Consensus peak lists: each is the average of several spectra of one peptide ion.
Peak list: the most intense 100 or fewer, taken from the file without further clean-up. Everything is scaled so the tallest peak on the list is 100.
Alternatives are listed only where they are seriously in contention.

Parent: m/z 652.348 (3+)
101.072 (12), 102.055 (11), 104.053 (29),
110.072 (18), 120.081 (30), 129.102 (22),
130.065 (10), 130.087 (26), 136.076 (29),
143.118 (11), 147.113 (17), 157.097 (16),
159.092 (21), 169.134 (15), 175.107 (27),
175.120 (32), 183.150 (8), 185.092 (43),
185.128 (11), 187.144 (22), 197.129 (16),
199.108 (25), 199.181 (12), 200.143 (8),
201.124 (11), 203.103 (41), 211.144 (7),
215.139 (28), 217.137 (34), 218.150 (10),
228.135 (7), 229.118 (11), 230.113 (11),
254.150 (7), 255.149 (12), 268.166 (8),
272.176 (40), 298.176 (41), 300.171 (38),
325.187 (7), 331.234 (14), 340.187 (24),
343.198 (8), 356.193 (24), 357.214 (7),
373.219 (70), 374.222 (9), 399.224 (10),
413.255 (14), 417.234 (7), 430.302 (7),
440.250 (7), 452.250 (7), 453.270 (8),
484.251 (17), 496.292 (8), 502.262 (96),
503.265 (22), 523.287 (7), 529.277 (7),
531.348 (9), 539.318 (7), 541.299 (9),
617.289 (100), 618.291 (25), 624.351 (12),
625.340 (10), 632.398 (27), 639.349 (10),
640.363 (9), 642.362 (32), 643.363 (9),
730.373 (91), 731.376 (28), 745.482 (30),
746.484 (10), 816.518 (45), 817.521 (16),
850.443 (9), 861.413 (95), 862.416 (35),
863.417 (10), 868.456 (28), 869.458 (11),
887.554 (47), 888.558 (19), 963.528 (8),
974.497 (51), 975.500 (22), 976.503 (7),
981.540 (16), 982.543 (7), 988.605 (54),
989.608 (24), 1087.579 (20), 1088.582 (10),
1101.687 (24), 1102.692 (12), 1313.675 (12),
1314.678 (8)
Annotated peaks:
175.120,y1+ +R
373.219,y3+ +PT
502.262,y4+ +E
617.289,y5+ +D
730.373,y6+ +L
861.413,y7+ +M
974.497,y8+ +L
1087.579,y9+ +I
1313.675,y11+ +PE
300.171,b2+ +WL
413.255,b3+ +L
642.362,b5+ +TQ
868.456,b7+ +PE
981.540,b8+ +I
356.193,y3-NH3+
484.251,y4-H2O+
496.292,b4-H2O+
624.351,b5-H2O+
625.340,b5-NH3+
850.443,b7-H2O+
963.528,b8-H2O+
272.176,a2+
187.144,int LT-CO
197.129,int LT-H2O
199.108,int PT
201.124,int LD-CO
215.139,int LT
229.118,int LD
230.113,int TQ
325.187,int LTQ-H2O
340.187,int PEI
343.198,int LTQ
440.250,int LTQP
453.270,int PEIL
101.072,imm Q
102.055,imm E
104.053,imm M
159.092,imm W
374.222,y3+ isotope
503.265,y4+ isotope
618.291,y5+ isotope
643.363,b5+ isotope
731.376,y6+ isotope
862.416,y7+ isotope
863.417,y7+ 2nd isotope
869.458,b7+ isotope
975.500,y8+ isotope
976.503,y8+ 2nd isotope
982.543,b8+ isotope
1088.582,y9+ isotope
1314.678,y11+ isotope
Top hit: WLLTQPEILMLDEPTR
Confidence in the match: firm, 99%
Mods: none; Matched intensity: 59%; Residues whose order the peaks leave open: W1-L2, T4-Q5, P6-E7, P14-T15

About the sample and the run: The sample was obtained from Escherichia coli. Fragmentation method: HCD.